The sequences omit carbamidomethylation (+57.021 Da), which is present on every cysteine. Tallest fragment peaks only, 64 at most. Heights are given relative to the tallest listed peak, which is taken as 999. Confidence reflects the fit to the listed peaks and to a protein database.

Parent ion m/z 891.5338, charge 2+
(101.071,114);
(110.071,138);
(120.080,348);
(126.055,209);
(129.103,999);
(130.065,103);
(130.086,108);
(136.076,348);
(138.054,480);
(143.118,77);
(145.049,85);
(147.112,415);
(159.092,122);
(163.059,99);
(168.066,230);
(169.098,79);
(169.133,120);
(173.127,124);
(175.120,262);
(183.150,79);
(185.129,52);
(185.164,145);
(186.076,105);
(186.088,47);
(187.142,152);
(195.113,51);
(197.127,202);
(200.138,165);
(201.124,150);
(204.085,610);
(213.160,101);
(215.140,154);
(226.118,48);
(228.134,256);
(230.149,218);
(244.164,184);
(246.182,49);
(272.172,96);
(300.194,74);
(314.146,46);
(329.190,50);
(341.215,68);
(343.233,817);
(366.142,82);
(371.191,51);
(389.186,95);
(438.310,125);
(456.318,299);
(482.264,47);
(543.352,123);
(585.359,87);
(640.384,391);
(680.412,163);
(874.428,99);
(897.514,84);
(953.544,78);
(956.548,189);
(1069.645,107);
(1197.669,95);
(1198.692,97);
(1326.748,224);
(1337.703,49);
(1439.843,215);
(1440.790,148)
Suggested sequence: ITKLEQIYLHSLPVK - 70%; else ITKIEQIYLHSLPVK - 25%
Leucine and isoleucine cannot be told apart here.
Neutral mass: 1781.053 Da
Matched peaks (best match): imm. Q (101.07), imm. H (110.07), y1-H2O (129.10), y1-NH3 (130.09), imm. Y (136.08), y1 (147.11), a2 (187.14), b2-H2O (197.13), b2 (215.14), y2 (246.18), b3 (343.23), internal LEQ (371.19), b4-H2O (438.31), b4 (456.32), y5 (543.35), b5 (585.36), y6 (680.41), y8 (956.55), y9 (1069.65), b11 (1326.75), b12 (1439.84)

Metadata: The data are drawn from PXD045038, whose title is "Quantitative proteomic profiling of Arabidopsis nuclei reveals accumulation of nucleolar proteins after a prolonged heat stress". The sample material stems from Arabidopsis thaliana. The sample: strain: Col-0; material: seedling nuclei; time: 15-day-old seedlings; medium: MS medium with 1% sucrose; extract: nuclear protein extract. Digestion enzyme: trypsin. MS instrument: Q Exactive Plus.